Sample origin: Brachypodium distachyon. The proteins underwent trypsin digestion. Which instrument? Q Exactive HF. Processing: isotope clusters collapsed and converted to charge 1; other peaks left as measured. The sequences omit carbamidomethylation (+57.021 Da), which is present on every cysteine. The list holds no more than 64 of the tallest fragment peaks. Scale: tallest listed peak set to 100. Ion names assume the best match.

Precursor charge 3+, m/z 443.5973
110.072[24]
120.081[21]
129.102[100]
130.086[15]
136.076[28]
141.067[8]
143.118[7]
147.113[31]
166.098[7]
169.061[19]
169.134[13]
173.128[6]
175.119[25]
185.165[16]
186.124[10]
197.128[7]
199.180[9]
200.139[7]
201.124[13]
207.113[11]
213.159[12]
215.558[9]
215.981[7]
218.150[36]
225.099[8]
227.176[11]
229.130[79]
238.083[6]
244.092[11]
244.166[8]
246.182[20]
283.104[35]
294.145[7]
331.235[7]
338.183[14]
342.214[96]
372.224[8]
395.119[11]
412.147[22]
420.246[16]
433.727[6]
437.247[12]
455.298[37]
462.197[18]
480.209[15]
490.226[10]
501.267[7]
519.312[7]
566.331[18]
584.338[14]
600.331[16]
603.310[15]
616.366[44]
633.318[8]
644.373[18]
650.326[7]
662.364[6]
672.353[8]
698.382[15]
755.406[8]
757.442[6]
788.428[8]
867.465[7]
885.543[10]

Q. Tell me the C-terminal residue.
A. Lysine, K.

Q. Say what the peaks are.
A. 147.113 is y1 | 218.150 is y2 | 420.246 is y4 | 519.312 is y5 | 616.366 is y6 | 213.159 is b2 | 600.331 is b6 | 129.102 is y1-18 | 130.086 is y1-17 | 200.139 is y2-18 | 201.124 is y2-17 | 185.165 is a2

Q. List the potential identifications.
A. VLKGDSLPVTTAK, 0.99